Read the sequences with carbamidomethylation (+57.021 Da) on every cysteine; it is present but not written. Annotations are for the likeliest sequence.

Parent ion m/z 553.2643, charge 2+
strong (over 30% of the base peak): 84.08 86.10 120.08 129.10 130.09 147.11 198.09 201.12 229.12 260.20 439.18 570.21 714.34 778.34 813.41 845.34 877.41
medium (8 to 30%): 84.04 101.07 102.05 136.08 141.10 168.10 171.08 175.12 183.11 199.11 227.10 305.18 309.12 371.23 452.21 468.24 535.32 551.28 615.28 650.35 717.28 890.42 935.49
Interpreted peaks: 147.11 y1 +K, 305.18 y3 +AS, 468.24 y4 +Y, 615.28 y5 +M[+15.9949], 778.34 y6 +Y, 877.41 y7 +V, 229.12 b2 +VE, 129.10 y1-18, 130.09 y1-17, 551.28 y5-64, 714.34 y6-64, 813.41 y7-64, 201.12 a2, 84.04 immonium E-18, 84.08 immonium K-17, 102.05 immonium E, 136.08 immonium Y
Candidate: VEVYM[+15.9949]YASK, almost certain
Formula: C50H76N10O16S; Precursor error: -1.9 ppm; Intensity explained: 55%; Neutral mass: 1104.514 Da; Stretches of unproven order: V1-E2, A7-S8

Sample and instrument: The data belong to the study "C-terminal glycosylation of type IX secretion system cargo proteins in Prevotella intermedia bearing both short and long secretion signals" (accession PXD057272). The sample was taken from Prevotella intermedia ATCC 25611 = DSM 20706. The sample: strain: ATCC 25611; medium: brain-heart infusion and tryptic soy broth with hemin, vitamin K and cysteine; time: 24 h growth. Digestion protease: trypsin. Source instrument: Orbitrap Fusion Lumos.